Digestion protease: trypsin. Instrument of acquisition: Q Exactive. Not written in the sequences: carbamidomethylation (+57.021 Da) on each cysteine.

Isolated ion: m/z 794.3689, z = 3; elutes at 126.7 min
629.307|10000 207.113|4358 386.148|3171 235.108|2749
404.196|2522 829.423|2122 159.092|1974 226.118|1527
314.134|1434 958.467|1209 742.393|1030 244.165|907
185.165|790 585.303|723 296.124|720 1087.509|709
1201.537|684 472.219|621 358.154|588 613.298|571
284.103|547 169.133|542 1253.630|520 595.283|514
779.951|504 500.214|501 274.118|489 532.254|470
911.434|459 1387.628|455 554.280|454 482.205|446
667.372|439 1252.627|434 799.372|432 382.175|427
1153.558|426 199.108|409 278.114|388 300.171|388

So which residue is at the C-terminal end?
K, lysine.

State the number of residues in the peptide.
Its length is 19 residues.

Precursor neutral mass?
Evaluating 3 × (m/z − 1.00728) gives 2380.085 Da.

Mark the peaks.
244.165 is y2; 404.196 is y3; 532.254 is y4; 629.307 is y5; 742.393 is y6; 829.423 is y7; 958.467 is y8; 1087.509 is y9; 1387.628 is y11; 235.108 is b2; 382.175 is b3; 207.113 is a2; 226.118 is int. PQ; 274.118 is int. SW; 296.124 is int. PES-H2O; 300.171 is int. WL; 314.134 is int. PES; 386.148 is int. PQC; 500.214 is int. PESW; 613.298 is int. PESWL; 799.372 is int. PESWLW; 159.092 is immonium W

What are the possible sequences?
  SFFPESWLWNEESLPQCPK, probability 99%

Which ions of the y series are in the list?
y2, y3, y4, y5, y6, y7, y8, y9 and y11.

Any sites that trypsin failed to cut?
There are none.

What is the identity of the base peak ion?
The peak at m/z 629.307 comes from y5, that is, the last 5 residues (PQCPK), charge 1+.

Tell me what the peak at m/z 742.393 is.
The ion observed at m/z 742.393 is y6. It represents the last 6 residues (LPQCPK), charge 1+.